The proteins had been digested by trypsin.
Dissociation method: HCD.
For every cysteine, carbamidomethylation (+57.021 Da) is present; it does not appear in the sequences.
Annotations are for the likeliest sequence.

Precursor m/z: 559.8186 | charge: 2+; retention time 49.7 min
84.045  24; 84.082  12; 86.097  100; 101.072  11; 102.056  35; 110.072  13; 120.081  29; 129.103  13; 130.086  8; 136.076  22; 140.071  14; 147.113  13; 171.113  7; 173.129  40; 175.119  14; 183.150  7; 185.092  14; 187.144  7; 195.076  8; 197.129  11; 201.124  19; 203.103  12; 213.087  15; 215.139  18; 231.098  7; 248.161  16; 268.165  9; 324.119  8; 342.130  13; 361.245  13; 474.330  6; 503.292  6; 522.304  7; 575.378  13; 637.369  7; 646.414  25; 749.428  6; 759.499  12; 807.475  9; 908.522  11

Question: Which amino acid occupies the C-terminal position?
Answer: K = lysine.

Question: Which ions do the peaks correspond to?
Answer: 86.097: immonium L/I | 102.056: a1 | 646.414: y6 | 84.045: immonium E-18 | 215.139: TL internal | 248.161: y2 | 213.087: b2-18 | 129.103: y1-18 | 147.113: y1 | 342.130: b3-18 | 361.245: y3 | 575.378: y5 | 759.499: y7 | 203.103: a2 | 84.082: immonium K-17 | 197.129: TL-18 internal | 130.086: y1-17 | 231.098: b2 | 187.144: TL-28 internal | 474.330: y4

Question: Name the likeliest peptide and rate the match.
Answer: ETELATLLTK
Match confidence: confident, 99%

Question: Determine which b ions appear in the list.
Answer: b2.

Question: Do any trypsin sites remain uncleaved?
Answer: Count: 0.

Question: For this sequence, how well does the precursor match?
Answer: The mass error is -0.4 ppm, as the calculated m/z is 559.8188.